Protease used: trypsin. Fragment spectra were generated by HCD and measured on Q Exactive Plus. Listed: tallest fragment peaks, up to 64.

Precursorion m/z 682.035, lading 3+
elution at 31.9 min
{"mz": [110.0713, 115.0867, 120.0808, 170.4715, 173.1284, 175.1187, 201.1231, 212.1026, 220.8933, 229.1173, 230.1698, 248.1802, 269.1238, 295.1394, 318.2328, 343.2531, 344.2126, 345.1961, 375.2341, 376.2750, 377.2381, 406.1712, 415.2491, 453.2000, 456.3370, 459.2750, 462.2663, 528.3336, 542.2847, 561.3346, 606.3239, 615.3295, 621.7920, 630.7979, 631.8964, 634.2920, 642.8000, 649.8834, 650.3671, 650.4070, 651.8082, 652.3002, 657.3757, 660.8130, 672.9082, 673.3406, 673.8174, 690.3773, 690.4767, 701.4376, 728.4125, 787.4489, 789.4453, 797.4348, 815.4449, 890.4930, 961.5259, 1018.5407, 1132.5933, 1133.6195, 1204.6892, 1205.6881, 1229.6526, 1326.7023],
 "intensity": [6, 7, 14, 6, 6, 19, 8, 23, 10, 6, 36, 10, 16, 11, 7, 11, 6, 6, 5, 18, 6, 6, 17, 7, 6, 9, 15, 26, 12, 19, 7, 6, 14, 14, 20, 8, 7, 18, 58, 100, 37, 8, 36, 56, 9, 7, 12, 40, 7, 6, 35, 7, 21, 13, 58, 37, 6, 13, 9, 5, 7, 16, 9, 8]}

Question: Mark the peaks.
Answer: 815.4449 is b6, 690.3773 is y6, 890.4930 is y8, 230.1698 is cleaved tag, 657.3757 is b4, 728.4125 is b5, 528.3336 is b3, 789.4453 is y7, 175.1187 is y1, 561.3346 is y5, 415.2491 is b2, 269.1238 is internal PNG, 462.2663 is y4, 797.4348 is b6-H2O, 1132.5933 is y11, 1229.6526 is y12, 787.4489 is a6, 606.3239 is y12-H2O²⁺, 961.5259 is y9, 344.2126 is b1, 615.3295 is y12²⁺, 375.2341 is y3

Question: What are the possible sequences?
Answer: {"(+229.16)-NAIEASPNGATVEVSSLR": "secure, 99%"}